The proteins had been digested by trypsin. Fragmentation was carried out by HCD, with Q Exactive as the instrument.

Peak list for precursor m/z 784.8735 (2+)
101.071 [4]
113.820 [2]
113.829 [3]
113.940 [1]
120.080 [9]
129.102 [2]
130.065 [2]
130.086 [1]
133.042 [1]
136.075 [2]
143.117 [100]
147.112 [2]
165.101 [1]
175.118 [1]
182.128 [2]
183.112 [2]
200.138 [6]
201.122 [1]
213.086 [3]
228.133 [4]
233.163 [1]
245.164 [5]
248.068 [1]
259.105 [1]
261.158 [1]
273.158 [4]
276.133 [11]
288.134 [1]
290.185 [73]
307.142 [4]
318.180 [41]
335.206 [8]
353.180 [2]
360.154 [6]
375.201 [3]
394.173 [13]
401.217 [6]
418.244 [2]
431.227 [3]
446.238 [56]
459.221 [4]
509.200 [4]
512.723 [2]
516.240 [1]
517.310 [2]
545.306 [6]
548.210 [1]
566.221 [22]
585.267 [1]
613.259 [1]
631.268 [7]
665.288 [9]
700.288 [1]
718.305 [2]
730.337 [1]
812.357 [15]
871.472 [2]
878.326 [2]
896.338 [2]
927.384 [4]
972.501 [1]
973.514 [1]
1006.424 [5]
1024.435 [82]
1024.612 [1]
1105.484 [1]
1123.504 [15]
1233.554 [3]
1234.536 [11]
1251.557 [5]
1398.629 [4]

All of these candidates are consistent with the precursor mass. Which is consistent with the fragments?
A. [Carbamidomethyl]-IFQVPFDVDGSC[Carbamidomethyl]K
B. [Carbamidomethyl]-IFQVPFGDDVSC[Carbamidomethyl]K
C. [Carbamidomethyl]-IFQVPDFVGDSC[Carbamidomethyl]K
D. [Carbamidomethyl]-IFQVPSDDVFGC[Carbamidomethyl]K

Best fit: C

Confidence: 85%
Fragment ions: y1 at 147.112 | y2 at 307.142 | y3 at 394.173 | y4 at 509.200 | y5 at 566.221 | y6 at 665.288 | y7 at 812.357 | y8 at 927.384 | y9 at 1024.435 | y9^2 at 512.723 | y10 at 1123.504 | y11 at 1251.557 | y12 at 1398.629 | b2 at 318.180 | b3 at 446.238 | b4 at 545.306 | y1-H2O at 129.102 | y1-NH3 at 130.086 | y5-H2O at 548.210 | y9-H2O at 1006.424 | y10-H2O at 1105.484 | y11-H2O at 1233.554 | y11-NH3 at 1234.536 | a1 at 143.117 | a2 at 290.185 | a3 at 418.244 | a4 at 517.310 | int(QV-CO) at 200.138 | int(PD) at 213.086 | int(QV) at 228.133 | int(SC[Carbamidomethyl]) at 248.068 | int(FQ) at 276.133 | int(PDF) at 360.154 | int(FQV) at 375.201 | int(VPDF) at 459.221 | int(PDFVG) at 516.240 | int(PDFVGD) at 631.268 | imm Q at 101.071 | imm F at 120.080 | imm C(cam) at 133.042